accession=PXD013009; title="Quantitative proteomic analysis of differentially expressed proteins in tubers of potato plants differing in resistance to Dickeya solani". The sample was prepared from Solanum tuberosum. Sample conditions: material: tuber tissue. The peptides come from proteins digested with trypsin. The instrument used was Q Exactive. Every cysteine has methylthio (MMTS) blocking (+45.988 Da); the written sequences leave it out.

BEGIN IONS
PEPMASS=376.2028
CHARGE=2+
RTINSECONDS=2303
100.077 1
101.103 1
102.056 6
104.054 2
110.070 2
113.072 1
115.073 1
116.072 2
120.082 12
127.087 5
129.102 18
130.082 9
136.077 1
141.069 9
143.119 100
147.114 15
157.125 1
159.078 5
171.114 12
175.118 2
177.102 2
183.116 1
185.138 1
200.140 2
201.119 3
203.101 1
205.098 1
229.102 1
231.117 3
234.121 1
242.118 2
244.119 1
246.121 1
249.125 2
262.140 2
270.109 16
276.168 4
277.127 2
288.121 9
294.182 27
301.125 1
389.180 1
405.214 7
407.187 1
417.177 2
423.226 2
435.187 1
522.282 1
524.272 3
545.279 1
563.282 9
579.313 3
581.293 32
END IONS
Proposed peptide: GLGTEFK (firm)
Mods: none | Formula: C34H54N8O11 | Calculated monoisotopic mass: 750.3912 Da | Mass error: -0.2 ppm | Explained intensity: 77% | Order not shown by the fragments: G1-L2
Peak labels: 147.114 = y1 +K | 294.182 = y2 +F | 423.226 = y3 +E | 524.272 = y4 +T | 581.293 = y5 +G | 171.114 = b2 +GL | 129.102 = y1-H2O | 405.214 = y3-H2O | 563.282 = y5-H2O | 143.119 = a2 | 200.140 = a3 | 159.078 = internal GT | 270.109 = internal GTE-H2O | 288.121 = internal GTE | 435.187 = internal GTEF | 102.056 = imm(E) | 120.082 = imm(F)